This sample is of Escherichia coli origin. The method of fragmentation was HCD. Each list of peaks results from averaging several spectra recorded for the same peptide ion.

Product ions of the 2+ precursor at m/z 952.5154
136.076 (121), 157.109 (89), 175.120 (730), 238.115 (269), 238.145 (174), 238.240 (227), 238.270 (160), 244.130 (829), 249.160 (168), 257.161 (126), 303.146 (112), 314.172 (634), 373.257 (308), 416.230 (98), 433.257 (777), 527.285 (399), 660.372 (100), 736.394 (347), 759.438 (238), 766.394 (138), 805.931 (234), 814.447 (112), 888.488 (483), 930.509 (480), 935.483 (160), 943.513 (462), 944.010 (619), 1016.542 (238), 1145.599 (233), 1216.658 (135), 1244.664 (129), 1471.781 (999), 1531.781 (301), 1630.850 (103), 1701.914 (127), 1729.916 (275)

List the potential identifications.
  LYRPGTSIQEVTGEVVR, 0.99

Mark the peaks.
1471.781 y14 | 433.257 b3 | 175.120 y1 | 944.010 p-NH3 2+ | 943.513 p-H2O 2+ | 736.394 y14 2+ | 373.257 y3 | 1531.781 b14 | 1729.916 b16 | 759.438 y7 | 805.931 y15-NH3 2+ | 1145.599 b10 | 249.160 a2 | 766.394 b14 2+ | 1216.658 y11 | 1244.664 b11 | 1701.914 a16 | 257.161 y2-NH3 | 136.076 imm. Y | 814.447 y15 2+ | 1630.850 b15 | 660.372 y6 | 416.230 b3-NH3 | 157.109 y1-H2O

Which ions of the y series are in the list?
y1, y3, y6, y7, y11, y14 and y15.

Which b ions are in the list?
b3, b10, b11, b14, b15 and b16.

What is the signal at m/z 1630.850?
The signal at m/z 1630.850 is annotated b15: the first 15 residues (LYRPGTSIQEVTGEV), charge 1+.